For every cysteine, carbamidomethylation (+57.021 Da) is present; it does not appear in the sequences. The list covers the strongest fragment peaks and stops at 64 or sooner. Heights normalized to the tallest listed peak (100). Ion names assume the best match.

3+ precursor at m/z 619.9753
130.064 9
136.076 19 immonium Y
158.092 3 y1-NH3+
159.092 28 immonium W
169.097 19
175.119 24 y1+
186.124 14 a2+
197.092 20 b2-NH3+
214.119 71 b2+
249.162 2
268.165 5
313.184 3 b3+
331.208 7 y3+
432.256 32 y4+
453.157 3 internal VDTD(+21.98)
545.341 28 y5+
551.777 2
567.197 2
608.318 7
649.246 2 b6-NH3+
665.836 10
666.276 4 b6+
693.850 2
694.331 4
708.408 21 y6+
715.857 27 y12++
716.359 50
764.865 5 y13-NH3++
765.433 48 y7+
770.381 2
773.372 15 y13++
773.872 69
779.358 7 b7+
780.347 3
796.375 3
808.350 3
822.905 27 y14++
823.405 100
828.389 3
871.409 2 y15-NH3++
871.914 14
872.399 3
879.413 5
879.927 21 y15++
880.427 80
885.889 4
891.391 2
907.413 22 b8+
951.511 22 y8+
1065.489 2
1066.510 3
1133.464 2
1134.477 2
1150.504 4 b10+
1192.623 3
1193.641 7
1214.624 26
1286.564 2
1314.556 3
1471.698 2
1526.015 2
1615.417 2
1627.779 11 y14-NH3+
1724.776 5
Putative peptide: VNVDTDLQWGYLTGVR, carrying a sodium ion in place of a proton (+21.982 Da) at an undetermined site, 90%
From protein: Fructose-bisphosphate aldolase (SMACR_08213, A0A8S8ZDL3)
Measured neutral mass: 1856.904 Da

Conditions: This one is from Sordaria macrospora. Conditions of this sample: strain: R19027 (wild type); genotype: wild type; genome: PRJNA391581; material: mycelium; time: 7 days; medium: BMM liquid medium; method: trypsin digestion, pH 8. Enzymatic digestion was performed using trypsin.